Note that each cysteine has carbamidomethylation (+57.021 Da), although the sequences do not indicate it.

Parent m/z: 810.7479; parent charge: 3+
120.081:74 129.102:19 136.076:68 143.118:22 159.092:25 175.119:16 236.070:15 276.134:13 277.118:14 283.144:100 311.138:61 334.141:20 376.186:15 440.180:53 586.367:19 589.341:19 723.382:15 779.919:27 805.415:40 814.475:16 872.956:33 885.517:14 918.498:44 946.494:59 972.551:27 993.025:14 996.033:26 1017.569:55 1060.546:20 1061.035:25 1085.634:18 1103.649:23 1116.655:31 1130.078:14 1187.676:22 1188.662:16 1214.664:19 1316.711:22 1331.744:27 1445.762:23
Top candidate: YFEVFGEIEEAVVITDRQTGK
Chance of being right: 0.99
Calculated monoisotopic mass: 2429.2115 Da | Precursor error: +4.3 ppm | Bond coverage: 12 of 20 | Neutral mass: 2429.222 Da | Order not fixed by the main ion series: Y1-F2, G6-E7, A11-V12, T15-D16, R17-K21
Peak labels: 120.081 Imm-F | 129.102 y1-H2O+ | 136.076 Imm-Y | 277.118 int FE | 283.144 a2+ | 311.138 b2+ | 334.141 int FGE | 376.186 int FEV | 440.180 b3+ | 589.341 y5+ | 723.382 y13++ | 779.919 y14++ | 805.415 y7+ | 872.956 y16++ | 918.498 y8+ | 946.494 y17++ | 996.033 y18++ | 1017.569 y9+ | 1060.546 y19++ | 1187.676 y11+ | 1316.711 y12+ | 1445.762 y13+

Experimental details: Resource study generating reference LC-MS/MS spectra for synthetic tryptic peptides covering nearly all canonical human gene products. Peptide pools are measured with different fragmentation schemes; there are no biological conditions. Sample details: run type: standard. Fragmentation was done with HCD. These are synthetic peptides, not a digest.